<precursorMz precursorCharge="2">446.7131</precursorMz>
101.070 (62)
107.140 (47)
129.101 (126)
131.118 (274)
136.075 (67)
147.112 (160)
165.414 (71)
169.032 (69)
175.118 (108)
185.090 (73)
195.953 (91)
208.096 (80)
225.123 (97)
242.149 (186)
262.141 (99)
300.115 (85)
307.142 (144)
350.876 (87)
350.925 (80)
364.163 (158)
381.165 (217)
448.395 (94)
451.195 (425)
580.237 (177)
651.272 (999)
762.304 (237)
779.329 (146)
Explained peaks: 651.27 = y6; 451.20 = y4; 762.30 = y7-NH3; 381.17 = y7-H2O^2+; 242.15 = b2; 580.24 = y5; 147.11 = y1; 364.16 = y3; 779.33 = y7; 307.14 = y2; 129.10 = y1-H2O; 225.12 = b2-NH3; 101.07 = immonium Q
Best candidate: IQAESGC[Carbamidomethyl]K (0.99)
Chemical formula: C35H61N11O14S | Cleavages seen: 7 of 7 | Order not shown by the fragments: none

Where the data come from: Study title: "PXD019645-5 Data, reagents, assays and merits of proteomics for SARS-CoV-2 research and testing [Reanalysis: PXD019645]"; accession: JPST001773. Deep-scale proteomes of cell line models used in SARS-CoV-2 research (Calu-3, Caco-2, ACE2-transfected A549, Vero E6) and proteome changes upon viral infection of Vero E6 cells, reanalysed here. Proteolysis was carried out with trypsin. Mass spectrometer used: Orbitrap Fusion Lumos.